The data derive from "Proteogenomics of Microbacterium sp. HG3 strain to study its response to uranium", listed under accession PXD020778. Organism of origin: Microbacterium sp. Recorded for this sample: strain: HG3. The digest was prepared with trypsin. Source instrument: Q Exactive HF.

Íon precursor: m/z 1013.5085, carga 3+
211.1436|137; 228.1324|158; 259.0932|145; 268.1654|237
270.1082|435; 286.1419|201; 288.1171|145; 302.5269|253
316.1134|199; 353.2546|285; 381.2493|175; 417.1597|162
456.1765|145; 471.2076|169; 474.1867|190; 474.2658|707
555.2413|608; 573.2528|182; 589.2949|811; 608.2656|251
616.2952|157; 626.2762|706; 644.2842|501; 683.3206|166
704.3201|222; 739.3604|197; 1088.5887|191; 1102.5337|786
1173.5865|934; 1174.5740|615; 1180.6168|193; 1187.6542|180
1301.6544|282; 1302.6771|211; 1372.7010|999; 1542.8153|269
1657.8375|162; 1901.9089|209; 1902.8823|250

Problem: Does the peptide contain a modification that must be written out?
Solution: None to report.

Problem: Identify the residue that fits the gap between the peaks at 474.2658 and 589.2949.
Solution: It works out to 115.0291, which fits aspartate (D) (residue mass 115.0269).

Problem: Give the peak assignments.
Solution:
211.1436  internal PL
228.1324  internal GVA
259.0932  internal EE
268.1654  internal IGP
270.1082  b3-H2O
286.1419  y5-H2O 2+
288.1171  b3
316.1134  internal EEG
381.2493  internal IGPL
417.1597  b4
456.1765  b5-H2O
474.1867  b5
474.2658  y4
555.2413  b6-H2O
573.2528  b6
589.2949  y5
616.2952  a7
626.2762  b7-H2O
644.2842  b7
683.3206  internal PLIDED
704.3201  y6
739.3604  b8-H2O
1102.5337  y10
1173.5865  y11
1301.6544  y12
1302.6771  y26-H2O 2+
1372.7010  y13
1542.8153  y15
1657.8375  y16
1901.9089  y18

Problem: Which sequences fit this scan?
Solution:
* GTEEGVAIGPLIDEDAVAKAGELVDDAVER (very strong, 99%)

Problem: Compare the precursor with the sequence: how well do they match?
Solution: The mass error is -1.8 ppm, as the calculated m/z is 1013.5103.